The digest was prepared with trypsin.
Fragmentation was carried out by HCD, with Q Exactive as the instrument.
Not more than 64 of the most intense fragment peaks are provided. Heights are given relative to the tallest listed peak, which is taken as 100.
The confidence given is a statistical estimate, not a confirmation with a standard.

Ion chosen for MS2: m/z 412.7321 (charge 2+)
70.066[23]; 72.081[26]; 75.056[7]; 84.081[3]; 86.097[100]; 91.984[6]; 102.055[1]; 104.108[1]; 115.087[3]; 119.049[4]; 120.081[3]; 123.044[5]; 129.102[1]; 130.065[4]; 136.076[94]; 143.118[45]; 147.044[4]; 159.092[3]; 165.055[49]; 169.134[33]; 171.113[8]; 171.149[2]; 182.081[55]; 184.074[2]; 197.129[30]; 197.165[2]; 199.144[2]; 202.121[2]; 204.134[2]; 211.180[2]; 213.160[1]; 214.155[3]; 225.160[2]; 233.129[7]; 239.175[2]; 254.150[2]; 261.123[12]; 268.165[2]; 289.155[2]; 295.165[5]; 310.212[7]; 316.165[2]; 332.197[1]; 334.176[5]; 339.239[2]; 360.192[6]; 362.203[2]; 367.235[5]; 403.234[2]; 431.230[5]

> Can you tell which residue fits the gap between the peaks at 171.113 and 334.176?
Gap of 163.063 observed, consistent with residue mass 163.063 for tyrosine (Y).

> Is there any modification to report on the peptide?
No, none.

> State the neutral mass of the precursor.
823.450 Da, found by subtracting 1.00728 from the m/z and multiplying the difference by 2.

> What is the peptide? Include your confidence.
- GIYPVLY [high, 90%]

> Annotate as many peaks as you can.
y1: 182.081
y2: 295.165
b2: 171.113
b3: 334.176
b4: 431.230
b3-H2O: 316.165
a2: 143.118
a4: 403.234
PV-CO internal: 169.134
PV internal: 197.129
VL internal: 213.160
YP-CO internal: 233.129
YP internal: 261.123
PVL internal: 310.212
YPV internal: 360.192
imm. P: 70.066
imm. V: 72.081
imm. L/I: 86.097
imm. Y: 136.076

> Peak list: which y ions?
y1 and y2.

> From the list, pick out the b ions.
b2, b3 and b4.